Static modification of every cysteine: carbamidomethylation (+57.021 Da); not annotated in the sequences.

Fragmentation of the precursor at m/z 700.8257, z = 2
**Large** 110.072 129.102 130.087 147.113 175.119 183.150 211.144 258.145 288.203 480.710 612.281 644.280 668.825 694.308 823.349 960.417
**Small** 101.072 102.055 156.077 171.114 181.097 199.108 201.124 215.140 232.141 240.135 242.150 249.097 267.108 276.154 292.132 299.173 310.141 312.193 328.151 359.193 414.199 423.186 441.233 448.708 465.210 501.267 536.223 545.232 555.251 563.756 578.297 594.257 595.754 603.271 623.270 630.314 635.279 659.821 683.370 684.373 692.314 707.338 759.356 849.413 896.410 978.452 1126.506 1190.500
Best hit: LPTEHEAAEM[Oxidation]EK - 0.99
Elemental formula: C58H93N15O23S | Monoisotopic mass: 1399.6289 Da | Precursor error: +5.6 ppm | Explained intensity: 75% | Cleavages seen: 11 of 11 | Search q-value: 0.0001 | Measured neutral mass: 1399.637 Da | Order not fixed by the main ion series: none
Ions assigned: 644.28 [y11++] | 612.28 [y11-CH4SO++] | 147.11 [y1] | 129.10 [y1-H2O] | 668.83 [parent-CH4SO++] | 183.15 [a2] | 130.09 [y1-NH3] | 110.07 [H immonium] | 211.14 [b2] | 258.15 [y2-H2O] | 480.71 [y8++] | 694.31 [y6] | 823.35 [y7] | 960.42 [y8] | 630.31 [y6-CH4SO] | 896.41 [y8-CH4SO] | 199.11 [int PT] | 1126.51 [y10-CH4SO] | 310.14 [int PTE-H2O] | 448.71 [y8-CH4SO++] | 276.15 [y2] | 328.15 [int PTE] | 267.11 [int EH] | 1190.50 [y10] | 759.36 [y7-CH4SO] | 102.06 [E immonium] | 423.19 [y3] | 181.10 [int PT-H2O] | 171.11 [int PT-CO] | 359.19 [y3-CH4SO] | 563.76 [y10-CH4SO++] | 978.45 [b9] | 578.30 [b5] | 623.27 [y5] | 635.28 [y11-H2O++] | 849.41 [b8] | 595.75 [y10++] | 536.22 [y9-H2O++] | 545.23 [y9++] | 707.34 [b6] | 312.19 [b3] | 692.31 [parent-NH3++] | 465.21 [int PTEH] | 441.23 [b4] | 249.10 [int EH-H2O]

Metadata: Species in the dataset: Caenorhabditis elegans and Homo sapiens. Proteins were proteolysed with trypsin. These are HCD spectra acquired on Q Exactive HF.